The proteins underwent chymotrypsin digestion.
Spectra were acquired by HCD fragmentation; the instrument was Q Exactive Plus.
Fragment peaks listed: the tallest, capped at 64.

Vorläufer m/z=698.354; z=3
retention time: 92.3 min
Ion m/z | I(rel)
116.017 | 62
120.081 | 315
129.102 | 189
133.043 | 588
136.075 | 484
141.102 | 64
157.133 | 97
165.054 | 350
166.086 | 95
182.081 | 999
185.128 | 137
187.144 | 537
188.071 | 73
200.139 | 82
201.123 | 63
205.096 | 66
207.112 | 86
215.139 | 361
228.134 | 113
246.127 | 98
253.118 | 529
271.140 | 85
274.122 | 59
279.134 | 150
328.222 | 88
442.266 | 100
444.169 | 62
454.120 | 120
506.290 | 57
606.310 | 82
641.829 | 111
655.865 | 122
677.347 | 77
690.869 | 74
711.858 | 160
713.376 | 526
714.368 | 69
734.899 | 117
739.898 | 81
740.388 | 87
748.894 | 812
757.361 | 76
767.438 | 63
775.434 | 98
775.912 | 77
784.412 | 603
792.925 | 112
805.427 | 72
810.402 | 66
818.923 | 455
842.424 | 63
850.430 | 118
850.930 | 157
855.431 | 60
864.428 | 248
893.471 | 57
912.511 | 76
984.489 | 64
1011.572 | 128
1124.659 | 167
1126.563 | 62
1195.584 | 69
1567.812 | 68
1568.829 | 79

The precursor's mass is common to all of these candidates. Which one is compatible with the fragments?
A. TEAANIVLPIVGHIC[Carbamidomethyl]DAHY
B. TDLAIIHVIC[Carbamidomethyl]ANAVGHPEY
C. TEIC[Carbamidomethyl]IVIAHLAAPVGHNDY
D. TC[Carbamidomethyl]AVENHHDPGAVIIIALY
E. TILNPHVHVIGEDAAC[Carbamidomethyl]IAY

E
Ion matches (b and y): 1 for A, 1 for B, 1 for C, 2 for D and 15 for E.

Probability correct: 99%
Peak identities: imm(C(cam)) = 133.043; imm(Y) = 136.075; int. IA-28 = 157.133; y1 = 182.081; int. IA = 185.128; a2 = 187.144; int. LN-28 = 200.139; b2 = 215.139; int. LN = 228.134; int. C[Carbamidomethyl]I-28 = 246.127; y2 = 253.118; int. C[Carbamidomethyl]I = 274.122; b3 = 328.222; b4 = 442.266; b9^2 = 506.290; b12^2 = 655.865; b13^2 = 713.376; b14-17^2 = 740.388; b14^2 = 748.894; b15^2 = 784.412; b16-18^2 = 855.431; b16^2 = 864.428; b8 = 912.511; b9 = 1011.572; b10 = 1124.659; b15 = 1567.812